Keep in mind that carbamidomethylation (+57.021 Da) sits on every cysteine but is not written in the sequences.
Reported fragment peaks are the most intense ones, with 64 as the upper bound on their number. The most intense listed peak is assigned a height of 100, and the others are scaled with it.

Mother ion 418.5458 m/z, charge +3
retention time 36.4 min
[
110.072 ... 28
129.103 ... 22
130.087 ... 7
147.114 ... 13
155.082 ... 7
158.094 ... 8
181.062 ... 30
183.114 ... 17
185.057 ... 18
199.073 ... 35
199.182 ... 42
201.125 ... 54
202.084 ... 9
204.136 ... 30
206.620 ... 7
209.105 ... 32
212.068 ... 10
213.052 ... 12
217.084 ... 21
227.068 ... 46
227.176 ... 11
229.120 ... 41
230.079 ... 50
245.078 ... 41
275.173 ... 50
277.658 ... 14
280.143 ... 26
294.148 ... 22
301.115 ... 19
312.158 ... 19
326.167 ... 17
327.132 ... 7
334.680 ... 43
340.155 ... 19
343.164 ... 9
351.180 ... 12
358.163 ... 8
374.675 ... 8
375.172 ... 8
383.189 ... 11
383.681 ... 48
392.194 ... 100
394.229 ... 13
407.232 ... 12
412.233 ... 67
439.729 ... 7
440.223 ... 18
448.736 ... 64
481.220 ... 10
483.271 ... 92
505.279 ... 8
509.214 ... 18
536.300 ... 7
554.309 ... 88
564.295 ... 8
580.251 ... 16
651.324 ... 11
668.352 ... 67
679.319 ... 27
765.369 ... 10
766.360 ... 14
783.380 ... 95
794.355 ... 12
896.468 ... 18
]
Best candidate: EDLLN(+0.98)NAAHAGK
Confidence: very high
Calculated mass: 1252.6048 Da | Share of listed intensity explained: 80% | Observed mass: 1252.616 Da | Order taken from the database: E1-D2
Identified fragments: {"immonium H": 110.072, "y1-H2O": 129.103, "y1-NH3": 130.087, "y1": 147.114, "int. LL-CO": 199.182, "int. DL-CO": 201.125, "int. N(+0.98)N-CO": 202.084, "y2": 204.136, "y4++": 206.620, "int. AH": 209.105, "a2": 217.084, "b2-H2O": 227.068, "int. LL": 227.176, "int. DL": 229.120, "int. N(+0.98)N": 230.079, "b2": 245.078, "y3": 275.173, "y6++": 277.658, "int. AAH": 280.143, "int. N(+0.98)NA": 301.115, "y7-NH3++": 326.167, "y7++": 334.680, "b3-H2O": 340.155, "int. LN(+0.98)N": 343.164, "int. AAHA": 351.180, "b3": 358.163, "y8-NH3++": 383.681, "y8++": 392.194, "y4": 412.233, "y9-NH3++": 440.223, "y9++": 448.736, "b9-H2O++": 481.220, "y5": 483.271, "y10++": 505.279, "y6": 554.309, "y7-NH3": 651.324, "y7": 668.352, "y8-NH3": 766.360, "y8": 783.380, "y9": 896.468}

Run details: Sample source (organism): Homo sapiens. The protein sample was treated with trypsin for digestion. Method used for fragmentation: HCD.